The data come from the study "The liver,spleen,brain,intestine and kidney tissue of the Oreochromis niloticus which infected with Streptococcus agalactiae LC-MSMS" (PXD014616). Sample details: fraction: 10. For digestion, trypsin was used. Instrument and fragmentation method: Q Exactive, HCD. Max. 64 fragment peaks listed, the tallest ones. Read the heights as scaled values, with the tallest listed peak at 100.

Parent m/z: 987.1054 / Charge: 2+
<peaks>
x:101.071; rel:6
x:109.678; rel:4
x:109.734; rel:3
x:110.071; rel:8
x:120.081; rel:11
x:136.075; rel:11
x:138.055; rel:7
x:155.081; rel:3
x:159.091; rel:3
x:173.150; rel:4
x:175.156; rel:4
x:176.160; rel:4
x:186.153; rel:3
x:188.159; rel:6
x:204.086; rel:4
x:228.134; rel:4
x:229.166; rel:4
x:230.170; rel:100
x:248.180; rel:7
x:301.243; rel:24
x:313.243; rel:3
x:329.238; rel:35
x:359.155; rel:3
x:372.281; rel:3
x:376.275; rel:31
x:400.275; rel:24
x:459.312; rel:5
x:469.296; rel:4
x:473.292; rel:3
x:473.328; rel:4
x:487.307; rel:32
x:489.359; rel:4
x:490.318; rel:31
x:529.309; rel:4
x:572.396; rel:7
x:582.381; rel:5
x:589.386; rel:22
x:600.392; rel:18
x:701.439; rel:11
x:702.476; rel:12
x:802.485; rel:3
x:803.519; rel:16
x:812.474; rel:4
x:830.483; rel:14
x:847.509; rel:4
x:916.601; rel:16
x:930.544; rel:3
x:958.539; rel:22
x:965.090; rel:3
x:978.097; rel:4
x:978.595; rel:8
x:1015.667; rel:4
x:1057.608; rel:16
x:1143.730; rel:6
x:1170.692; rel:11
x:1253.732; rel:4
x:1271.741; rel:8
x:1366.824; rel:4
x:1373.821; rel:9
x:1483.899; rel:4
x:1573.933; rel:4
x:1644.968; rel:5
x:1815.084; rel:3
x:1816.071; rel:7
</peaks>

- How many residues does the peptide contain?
  14 residues long.

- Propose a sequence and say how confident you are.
  * [TMT6plex]-VASITEQVLTLVNK[TMT6plex], probability 0.99

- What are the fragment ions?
  101.071 = Imm-Q, 228.134 = internal QV, 230.170 = whole tag, 301.243 = a1, 329.238 = b1, 359.155 = internal TEQ, 372.281 = a2, 376.275 = y1, 400.275 = b2, 459.312 = a3, 469.296 = b3-H2O, 473.292 = y2-NH3, 487.307 = b3, 490.318 = y2, 572.396 = a4, 582.381 = b4-H2O, 589.386 = y3, 600.392 = b4, 701.439 = b5, 702.476 = y4, 802.485 = a6, 803.519 = y5, 812.474 = b6-H2O, 830.483 = b6, 916.601 = y6, 930.544 = a7, 958.539 = b7, 978.097 = precursor-H2O²⁺, 978.595 = precursor-NH3²⁺, 1015.667 = y7, 1057.608 = b8, 1143.730 = y8, 1170.692 = b9, 1253.732 = b10-H2O, 1271.741 = b10, 1366.824 = b11-H2O, 1373.821 = y10, 1483.899 = b12, 1573.933 = y12, 1644.968 = y13